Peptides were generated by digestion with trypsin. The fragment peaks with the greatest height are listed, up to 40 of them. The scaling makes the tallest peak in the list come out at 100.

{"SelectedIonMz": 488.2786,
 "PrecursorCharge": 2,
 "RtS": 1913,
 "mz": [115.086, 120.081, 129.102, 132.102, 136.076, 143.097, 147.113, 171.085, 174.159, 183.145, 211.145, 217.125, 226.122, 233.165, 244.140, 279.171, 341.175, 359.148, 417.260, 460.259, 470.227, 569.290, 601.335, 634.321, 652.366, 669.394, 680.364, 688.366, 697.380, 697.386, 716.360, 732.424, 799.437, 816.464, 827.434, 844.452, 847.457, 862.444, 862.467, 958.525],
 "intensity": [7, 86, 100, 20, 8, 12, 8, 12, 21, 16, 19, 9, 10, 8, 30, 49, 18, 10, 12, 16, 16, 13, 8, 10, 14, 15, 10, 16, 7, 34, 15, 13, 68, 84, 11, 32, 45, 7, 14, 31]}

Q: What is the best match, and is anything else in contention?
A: KDDKPLFL
Est. probability: 0.98

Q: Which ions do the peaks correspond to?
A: 120.081 -> imm(F) | 816.464 -> a7 | 279.171 -> y2 | 847.457 -> y7 | 697.386 -> b6 | 844.452 -> b7 | 132.102 -> y1 | 470.227 -> b4-NH3 | 669.394 -> a6 | 732.424 -> y6 | 827.434 -> b7-NH3 | 680.364 -> b6-NH3 | 226.122 -> b2-H2O